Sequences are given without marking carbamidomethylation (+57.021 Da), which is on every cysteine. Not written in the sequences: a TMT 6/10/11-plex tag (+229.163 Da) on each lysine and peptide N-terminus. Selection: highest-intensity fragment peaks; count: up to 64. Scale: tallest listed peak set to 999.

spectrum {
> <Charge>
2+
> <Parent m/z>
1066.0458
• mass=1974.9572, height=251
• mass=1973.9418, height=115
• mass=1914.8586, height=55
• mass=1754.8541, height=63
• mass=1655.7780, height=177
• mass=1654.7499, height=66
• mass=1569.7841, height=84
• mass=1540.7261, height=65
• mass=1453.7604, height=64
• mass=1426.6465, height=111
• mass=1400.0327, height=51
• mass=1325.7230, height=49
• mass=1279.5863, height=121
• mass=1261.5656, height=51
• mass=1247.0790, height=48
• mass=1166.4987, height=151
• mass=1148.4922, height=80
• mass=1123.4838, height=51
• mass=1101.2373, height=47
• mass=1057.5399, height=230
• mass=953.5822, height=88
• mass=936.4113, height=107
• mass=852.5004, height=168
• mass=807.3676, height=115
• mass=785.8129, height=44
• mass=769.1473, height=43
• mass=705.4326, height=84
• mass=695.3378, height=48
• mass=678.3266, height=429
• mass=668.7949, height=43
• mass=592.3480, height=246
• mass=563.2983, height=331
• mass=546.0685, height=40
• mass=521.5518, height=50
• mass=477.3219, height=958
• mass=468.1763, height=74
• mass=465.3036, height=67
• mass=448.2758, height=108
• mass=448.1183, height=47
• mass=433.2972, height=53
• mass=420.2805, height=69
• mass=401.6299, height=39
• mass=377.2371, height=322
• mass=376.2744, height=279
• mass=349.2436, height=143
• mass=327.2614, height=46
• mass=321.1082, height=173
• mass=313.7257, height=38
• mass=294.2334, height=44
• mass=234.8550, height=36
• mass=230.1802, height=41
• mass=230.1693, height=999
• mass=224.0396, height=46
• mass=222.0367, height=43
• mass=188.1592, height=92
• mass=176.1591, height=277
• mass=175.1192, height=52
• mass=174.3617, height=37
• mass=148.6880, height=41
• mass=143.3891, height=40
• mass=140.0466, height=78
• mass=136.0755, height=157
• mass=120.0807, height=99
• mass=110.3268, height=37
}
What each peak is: 376.2744 y1 +K; 477.3219 y2 +T; 592.3480 y3 +D; 705.4326 y4 +I; 852.5004 y5 +F; 1453.7604 y10; 1754.8541 y13 +ADD; 377.2371 b1 +F; 448.2758 b2 +A; 563.2983 b3 +D; 678.3266 b4 +D; 807.3676 b5 +E; 936.4113 b6 +E; 1166.4987 b8 +ET; 1279.5863 b9 +L; 1426.6465 b10 +F; 1654.7499 b12 +ID; 1148.4922 b8-H2O; 1261.5656 b9-H2O; 349.2436 a1; 420.2805 a2; 1057.5399 precursor-NH3 2+; 120.0807 imm. F; 230.1693 intact tag
Suggested sequence: FADDEEETLFIDTK, 99%
Modified residues: only the fixed ones
Chemical formula: C90[13C]8H149N17[15N]2O33
Theoretical neutral mass: 2130.0774 Da
Mass error: -0.2 ppm
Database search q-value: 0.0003
Organism: Nematostella vectensis
Order not shown by the fragments: E7-T8

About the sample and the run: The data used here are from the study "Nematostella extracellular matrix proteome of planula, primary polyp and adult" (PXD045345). Taxon: Nematostella vectensis. Conditions of this sample: material: decellularized mesoglea (extracellular matrix). Proteolysis was carried out with trypsin. Mass spectrometer used: Q Exactive.